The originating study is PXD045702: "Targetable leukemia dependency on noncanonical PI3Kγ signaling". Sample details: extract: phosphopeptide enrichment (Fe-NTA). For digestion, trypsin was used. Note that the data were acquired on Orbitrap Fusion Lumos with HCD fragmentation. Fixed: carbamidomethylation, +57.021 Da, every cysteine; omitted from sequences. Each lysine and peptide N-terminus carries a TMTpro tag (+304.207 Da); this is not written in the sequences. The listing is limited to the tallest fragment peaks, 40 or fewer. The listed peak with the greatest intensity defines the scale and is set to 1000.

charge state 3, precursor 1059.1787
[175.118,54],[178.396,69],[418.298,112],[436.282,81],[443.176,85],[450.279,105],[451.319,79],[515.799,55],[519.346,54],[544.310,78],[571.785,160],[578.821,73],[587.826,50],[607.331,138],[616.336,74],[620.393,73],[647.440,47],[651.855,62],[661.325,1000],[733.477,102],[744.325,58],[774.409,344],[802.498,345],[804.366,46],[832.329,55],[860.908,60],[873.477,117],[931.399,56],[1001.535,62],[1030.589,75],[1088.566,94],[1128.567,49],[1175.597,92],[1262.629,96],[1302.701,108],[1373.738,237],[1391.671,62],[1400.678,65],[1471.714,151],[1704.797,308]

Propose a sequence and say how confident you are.
ITTLS(ph)PMGSGAAPSEESSSQVLPSSSQR
Reliability: 99%

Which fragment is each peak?
y1 175.12
b1 418.30
PSEE internal 443.18
b2 519.35
b3 620.39
y6 661.33
b4 733.48
y7 774.41
b5-98 802.50
y8 873.48
y9 1001.54
b7-98 1030.59
y10 1088.57
b7 1128.57
y11 1175.60
y12 1262.63
b11-98 1302.70
b12-98 1373.74
y13 1391.67
b11 1400.68
b12 1471.71
y16 1704.80

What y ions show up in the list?
y1, y6, y7, y8, y9, y10, y11, y12, y13 and y16.

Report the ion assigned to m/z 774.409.
At m/z 774.409: y7, corresponding to the last 7 residues (LPSSSQR), charge 1+.

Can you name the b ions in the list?
b1, b2, b3, b4, b7, b11 and b12.

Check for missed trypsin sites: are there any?
No missed cleavages.